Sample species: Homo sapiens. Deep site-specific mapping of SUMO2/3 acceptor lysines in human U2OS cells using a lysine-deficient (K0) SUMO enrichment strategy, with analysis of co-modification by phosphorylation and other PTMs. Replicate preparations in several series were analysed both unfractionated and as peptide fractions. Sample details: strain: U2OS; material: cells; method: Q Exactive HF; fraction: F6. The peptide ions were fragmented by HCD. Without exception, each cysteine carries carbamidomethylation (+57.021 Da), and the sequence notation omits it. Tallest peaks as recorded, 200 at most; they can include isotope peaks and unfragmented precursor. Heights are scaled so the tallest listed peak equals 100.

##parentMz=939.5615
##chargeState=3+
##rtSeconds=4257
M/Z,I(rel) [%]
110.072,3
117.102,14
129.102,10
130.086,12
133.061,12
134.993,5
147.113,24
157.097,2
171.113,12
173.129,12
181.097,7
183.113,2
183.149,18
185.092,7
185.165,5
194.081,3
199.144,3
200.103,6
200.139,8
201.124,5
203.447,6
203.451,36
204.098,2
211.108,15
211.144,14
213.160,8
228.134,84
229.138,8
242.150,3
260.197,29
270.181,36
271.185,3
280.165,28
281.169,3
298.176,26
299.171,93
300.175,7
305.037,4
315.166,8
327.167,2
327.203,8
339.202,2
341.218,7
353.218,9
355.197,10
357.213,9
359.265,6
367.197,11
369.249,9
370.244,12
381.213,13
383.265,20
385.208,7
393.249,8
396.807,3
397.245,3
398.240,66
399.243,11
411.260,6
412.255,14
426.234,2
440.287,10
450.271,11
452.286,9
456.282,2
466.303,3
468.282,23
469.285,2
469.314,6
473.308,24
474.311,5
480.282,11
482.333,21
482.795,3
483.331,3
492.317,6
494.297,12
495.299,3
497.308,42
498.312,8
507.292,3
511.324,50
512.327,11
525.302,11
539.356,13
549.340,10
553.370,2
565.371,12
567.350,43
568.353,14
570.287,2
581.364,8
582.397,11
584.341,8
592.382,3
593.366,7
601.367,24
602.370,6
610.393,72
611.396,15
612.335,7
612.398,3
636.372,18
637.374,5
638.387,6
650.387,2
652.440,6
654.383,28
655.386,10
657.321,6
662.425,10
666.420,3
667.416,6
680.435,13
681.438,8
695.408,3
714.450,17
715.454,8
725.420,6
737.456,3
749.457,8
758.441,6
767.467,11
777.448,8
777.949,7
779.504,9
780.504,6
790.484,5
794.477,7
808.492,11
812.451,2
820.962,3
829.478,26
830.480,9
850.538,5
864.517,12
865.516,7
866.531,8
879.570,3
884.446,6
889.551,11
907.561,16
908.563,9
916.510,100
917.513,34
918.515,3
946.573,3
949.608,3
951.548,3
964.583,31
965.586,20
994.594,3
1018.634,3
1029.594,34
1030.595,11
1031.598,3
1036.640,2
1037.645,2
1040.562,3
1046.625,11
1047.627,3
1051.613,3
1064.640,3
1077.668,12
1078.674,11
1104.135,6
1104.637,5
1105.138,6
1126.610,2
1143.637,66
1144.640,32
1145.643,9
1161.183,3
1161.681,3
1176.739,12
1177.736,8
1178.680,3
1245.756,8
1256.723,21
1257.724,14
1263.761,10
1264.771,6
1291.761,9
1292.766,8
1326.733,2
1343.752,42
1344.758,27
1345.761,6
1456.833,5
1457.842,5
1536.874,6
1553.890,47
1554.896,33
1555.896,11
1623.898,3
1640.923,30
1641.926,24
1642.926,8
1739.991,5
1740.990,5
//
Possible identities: {"VQAVVLPTVGLVSPISINLSDIQNVLK": "99%"}
Share of listed intensity explained: 75%
Bonds covered: 24 of 26
Species: Homo sapiens
Neutral mass: 2815.663 Da
Order not shown by the fragments: V1-Q2, P7-T8
Labelled peaks:
mz,ion
916.51,y(8)
299.17,b(3)
228.13,b(2)
610.39,b(6)
1143.64,y(10)
398.24,b(4)
1553.89,y(14)
567.35,internal PTVGLV
1343.75,y(12)
497.31,b(5)
270.18,internal AVV
917.51,y(8) iso1
1029.59,y(9)
1554.90,y(14) iso1
1144.64,y(10) iso1
964.58,b(10)
1640.92,y(15)
260.20,y(2)
280.17,internal PTV-H2O
1344.76,y(12) iso1
298.18,internal PTV
829.48,y(7)
601.37,y(5)
473.31,y(4)
1641.93,y(15) iso1
147.11,y(1)
468.28,internal PTVGL
1256.72,y(11)
965.59,b(10) iso1
383.27,internal AVVL
183.15,internal LP-CO
714.45,y(6)
907.56,b(9)
611.40,b(6) iso1
211.11,b(2)-NH3
211.14,internal LP
568.35,internal PTVGLV iso1
1257.72,y(11) iso1
381.21,b(4)-NH3
130.09,y(1)-NH3
1077.67,b(11)
370.24,a(4)
173.13,internal TV-CO
1176.74,b(12)
171.11,internal AV
1030.60,y(9) iso1
525.30,internal PISIN
1555.90,y(14) iso2
889.55,b(9)-H2O
399.24,b(4) iso1
582.40,a(6)
808.49,b(8)
1078.67,b(11) iso1
480.28,b(5)-NH3
1263.76,b(13)
355.20,internal PTVG
129.10,y(1)-H2O
369.25,internal VGLV
830.48,y(7) iso1
1145.64,y(10) iso2
357.21,internal GLVS
908.56,b(9) iso1
1642.93,y(15) iso2
498.31,b(5) iso1
777.45,y(14)^2
584.34,y(5)-NH3
315.17,internal SIN
715.45,y(6) iso1
213.16,internal VL
229.14,b(2) iso1
1177.74,b(12) iso1
1245.76,b(13)-H2O
327.20,internal NVL
200.14,a(2)
385.21,internal SPIS
341.22,internal INL
593.37,b(6)-NH3
300.18,b(3) iso1
185.09,internal SP
777.95,y(14)^2 iso1
200.10,internal QA
638.39,internal PISINL
1264.77,b(13) iso1
1105.14,y(21)^2 iso2
469.31,a(5)
602.37,y(5) iso1
1536.87,y(14)-NH3
411.26,internal VLPT
1345.76,y(12) iso2
1104.14,y(21)^2
359.27,y(3)
1457.84,y(13) iso1
1739.99,y(16)
1104.64,y(21)^2 iso1
201.12,internal TV
185.17,internal VL-CO
1456.83,y(13)
790.48,b(8)-H2O
1740.99,y(16) iso1
474.31,y(4) iso1
918.52,y(8) iso2
397.25,internal LVSP
946.57,b(10)-H2O
1031.60,y(9) iso2
820.96,y(15)^2
271.19,internal AVV iso1
281.17,internal PTV-H2O iso1
242.15,internal IQ
199.14,internal VV
612.40,b(6) iso2
879.57,a(9)
1623.90,y(15)-NH3
592.38,b(6)-H2O
456.28,y(4)-NH3
1126.61,y(10)-NH3
157.10,internal VG
1326.73,y(12)-NH3
812.45,y(7)-NH3
469.29,internal PTVGL iso1
183.11,internal TV-H2O